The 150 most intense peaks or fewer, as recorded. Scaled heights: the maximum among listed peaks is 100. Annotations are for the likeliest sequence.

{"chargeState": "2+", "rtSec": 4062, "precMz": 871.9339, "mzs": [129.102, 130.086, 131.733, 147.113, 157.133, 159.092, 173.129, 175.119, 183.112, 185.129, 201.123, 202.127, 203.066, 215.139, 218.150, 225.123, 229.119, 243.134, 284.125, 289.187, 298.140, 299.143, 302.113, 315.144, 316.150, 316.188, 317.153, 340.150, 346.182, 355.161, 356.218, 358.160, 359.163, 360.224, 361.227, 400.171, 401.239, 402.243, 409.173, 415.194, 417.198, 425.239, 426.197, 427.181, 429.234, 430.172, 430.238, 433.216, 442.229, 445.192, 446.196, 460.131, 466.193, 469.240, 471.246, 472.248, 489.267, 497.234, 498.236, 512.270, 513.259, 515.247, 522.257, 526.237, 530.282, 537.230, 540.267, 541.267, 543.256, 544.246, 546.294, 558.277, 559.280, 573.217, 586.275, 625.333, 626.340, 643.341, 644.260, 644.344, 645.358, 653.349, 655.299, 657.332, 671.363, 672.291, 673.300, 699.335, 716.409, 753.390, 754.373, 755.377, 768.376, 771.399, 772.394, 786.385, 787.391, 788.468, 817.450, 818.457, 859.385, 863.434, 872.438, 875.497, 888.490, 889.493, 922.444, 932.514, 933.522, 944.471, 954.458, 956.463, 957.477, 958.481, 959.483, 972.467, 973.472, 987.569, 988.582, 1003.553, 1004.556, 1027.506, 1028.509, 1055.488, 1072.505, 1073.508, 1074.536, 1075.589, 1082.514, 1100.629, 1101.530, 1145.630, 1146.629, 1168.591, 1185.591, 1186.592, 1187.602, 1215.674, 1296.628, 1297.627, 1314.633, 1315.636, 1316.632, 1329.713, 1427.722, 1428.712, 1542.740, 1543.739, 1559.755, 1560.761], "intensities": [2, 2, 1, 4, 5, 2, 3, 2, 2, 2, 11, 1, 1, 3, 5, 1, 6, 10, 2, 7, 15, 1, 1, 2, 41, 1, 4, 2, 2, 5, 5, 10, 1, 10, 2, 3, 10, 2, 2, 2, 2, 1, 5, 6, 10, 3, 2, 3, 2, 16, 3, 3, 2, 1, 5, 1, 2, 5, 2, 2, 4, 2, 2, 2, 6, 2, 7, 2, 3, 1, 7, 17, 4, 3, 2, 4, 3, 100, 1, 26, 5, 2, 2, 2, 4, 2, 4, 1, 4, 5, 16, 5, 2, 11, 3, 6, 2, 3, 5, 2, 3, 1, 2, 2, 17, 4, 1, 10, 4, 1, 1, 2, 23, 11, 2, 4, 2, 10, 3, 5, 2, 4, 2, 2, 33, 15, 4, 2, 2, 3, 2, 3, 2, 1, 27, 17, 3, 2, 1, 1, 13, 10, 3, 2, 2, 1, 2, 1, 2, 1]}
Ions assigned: 147.113 y1 +K | 218.150 y2 +A | 289.187 y3 +A | 360.224 y4 +A | 489.267 y5 +E | 643.341 y7 +PG | 771.399 y8 +Q | 957.477 y9 +W | 1072.505 y10 +D | 1185.591 y11 +L | 1314.633 y12 +E | 1427.722 y13 +L | 1542.740 y14 +D | 201.123 b2 +LS | 316.150 b3 +D | 429.234 b4 +L | 558.277 b5 +E | 671.363 b6 +L | 786.385 b7 +D | 972.467 b8 +W | 129.102 y1-H2O | 130.086 y1-NH3 | 625.333 y7-H2O | 753.390 y8-H2O | 754.373 y8-NH3 | 1055.488 y10-NH3 | 1296.628 y12-H2O | 183.112 b2-H2O | 298.140 b3-H2O | 540.267 b5-H2O | 653.349 b6-H2O | 768.376 b7-H2O | 954.458 b8-H2O | 1082.514 b9-H2O | 173.129 a2 | 401.239 a4 | 530.282 a5 | 944.471 a8 | 203.066 int SD | 215.139 int LE-CO | 225.123 int LE-H2O | 229.119 int DL | 243.134 int LE | 284.125 int PGE | 302.113 int DW | 315.144 int WQ | 340.150 int DLE-H2O | 355.161 int PGEA | 356.218 int LEL | 358.160 int DLE | 415.194 int LDW | 426.197 int PGEAA | 430.172 int DWQ | 445.192 int SDLE | 471.246 int DLEL | 497.234 int PGEAAA | 543.256 int LDWQ | 159.092 imm. W | 202.127 b2 iso1 | 299.143 b3-H2O iso1 | 317.153 b3 iso1 | 359.163 int DLE iso1 | 361.227 y4 iso1 | 402.243 a4 iso1 | 430.238 b4 iso1 | 446.196 int SDLE iso1 | 472.248 int DLEL iso1 | 498.236 int PGEAAA iso1 | 541.267 b5-H2O iso1 | 559.280 b5 iso1 | 626.340 y7-H2O iso1 | 644.344 y7 iso1 | 755.377 y8-NH3 iso1 | 787.391 b7 iso1 | 958.481 y9 iso1 | 959.483 y9 iso2 | 973.472 b8 iso1 | 1073.508 y10 iso1 | 1186.592 y11 iso1 | 1187.602 y11 iso2 | 1297.627 y12-H2O iso1 | 1315.636 y12 iso1 | 1316.632 y12 iso2 | 1543.739 y14 iso1
Ranking:
  LSDLELDWQPGEAAAK | 0.99
Formula: C77H119N19O27; Error: +0.6 ppm; Bonds covered: 13 of 15; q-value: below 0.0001; Protein match: Acyl-CoA dehydrogenase (Pden_2840, A1B5Y0); Residues: 121-136

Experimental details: Organism of origin: Paracoccus denitrificans SD1. Recorded for this sample: material: cells. Peptides were produced with trypsin as the protease. Acquisition: HCD on Orbitrap Exploris 480.